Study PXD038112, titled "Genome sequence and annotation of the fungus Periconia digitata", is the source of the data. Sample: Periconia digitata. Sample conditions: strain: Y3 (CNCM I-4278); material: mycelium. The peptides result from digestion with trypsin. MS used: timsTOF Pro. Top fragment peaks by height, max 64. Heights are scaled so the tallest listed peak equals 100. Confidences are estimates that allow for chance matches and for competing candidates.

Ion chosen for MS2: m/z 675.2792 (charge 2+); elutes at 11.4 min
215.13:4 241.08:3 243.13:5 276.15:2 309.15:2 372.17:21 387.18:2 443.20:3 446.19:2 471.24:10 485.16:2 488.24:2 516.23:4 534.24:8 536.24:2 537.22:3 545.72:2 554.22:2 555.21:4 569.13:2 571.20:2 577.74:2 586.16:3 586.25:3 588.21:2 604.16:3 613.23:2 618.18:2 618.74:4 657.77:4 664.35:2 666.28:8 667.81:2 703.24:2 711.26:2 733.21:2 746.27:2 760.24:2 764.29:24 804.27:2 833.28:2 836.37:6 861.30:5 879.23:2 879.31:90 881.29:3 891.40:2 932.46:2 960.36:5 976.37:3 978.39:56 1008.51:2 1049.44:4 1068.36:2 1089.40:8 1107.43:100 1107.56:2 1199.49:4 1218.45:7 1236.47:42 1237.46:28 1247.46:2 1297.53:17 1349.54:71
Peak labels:
243.13 b2
276.15 y2
372.17 b3
387.18 y3-18
471.24 b4
516.23 y4-18
534.24 y4
545.72 y9-17^2+
554.22 y9^2+
618.74 y10^2+
666.28 p-18^2+
746.27 y6-18
764.29 y6
861.30 y7-18
879.31 y7
960.36 y8-18
978.39 y8
1089.40 y9-18
1107.43 y9
1218.45 y10-18
1236.47 y10
1349.54 p
Best candidate: IEEVDDDEEEK - 0.99
Chemical formula: C54H84N12O28
Share of listed intensity explained: 77%
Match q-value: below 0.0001
From protein: Histidine kinase/HSP90-like ATPase domain-containing protein (PDIGIT_LOCUS8746, A0A9W4XS87)
Location: 236-246
Species: Periconia digitata
Precursor neutral mass: 1348.544 Da
Order not shown by the fragments: E10-K11